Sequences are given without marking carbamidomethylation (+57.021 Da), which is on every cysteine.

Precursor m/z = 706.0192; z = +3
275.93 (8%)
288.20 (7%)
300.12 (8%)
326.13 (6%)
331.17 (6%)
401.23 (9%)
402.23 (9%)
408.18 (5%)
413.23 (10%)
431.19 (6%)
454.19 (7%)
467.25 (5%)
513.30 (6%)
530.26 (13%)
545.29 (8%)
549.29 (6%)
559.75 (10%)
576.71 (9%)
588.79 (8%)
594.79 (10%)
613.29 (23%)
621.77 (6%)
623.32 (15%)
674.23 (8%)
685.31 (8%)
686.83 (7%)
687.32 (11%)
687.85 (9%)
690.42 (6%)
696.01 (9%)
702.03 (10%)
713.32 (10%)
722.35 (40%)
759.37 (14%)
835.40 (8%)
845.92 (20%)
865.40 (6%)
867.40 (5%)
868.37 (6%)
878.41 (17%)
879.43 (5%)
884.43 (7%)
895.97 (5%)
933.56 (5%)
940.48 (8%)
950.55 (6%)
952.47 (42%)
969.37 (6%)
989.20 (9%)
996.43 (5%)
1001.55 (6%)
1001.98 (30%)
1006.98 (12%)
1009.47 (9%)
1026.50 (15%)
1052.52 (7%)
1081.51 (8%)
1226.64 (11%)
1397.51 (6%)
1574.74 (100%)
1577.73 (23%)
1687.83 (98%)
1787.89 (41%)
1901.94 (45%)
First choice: ITDVIMAFQAMCRGYLAR
Reliability: 90%
Mods: only the fixed ones
Elemental formula: C92H150N26O25S3
Mass error: -3.3 ppm
Matched intensity: 45%
Protein: Myosin-11 (Myh11, O08638)
Taxon: Mus musculus
Residues the ladder does not order: D3-V4, Q9-A10, M11-R18
What each peak is: 1026.50 = y8, 613.29 = y10++, 686.83 = y11++, 722.35 = y12++, 1574.74 = y13, 1687.83 = y14, 1901.94 = y16, 1001.98 = y17++, 878.41 = y7-NH3, 1009.47 = y8-NH3, 1577.73 = b14-NH3

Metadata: The sample was sourced from Mus musculus. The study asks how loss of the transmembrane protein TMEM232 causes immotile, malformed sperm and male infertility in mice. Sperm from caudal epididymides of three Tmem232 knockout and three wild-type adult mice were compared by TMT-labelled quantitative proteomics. Recorded for this sample: material: sperm from caudal epididymis; time: 8 weeks old; multiplexed genotypes: Tmem232 knockout and wild type. Proteins were digested with trypsin. Analysis was carried out on timsTOF Pro. Peaks come from MaxQuant's processed lists, in which most multiply charged fragments are given as 1+.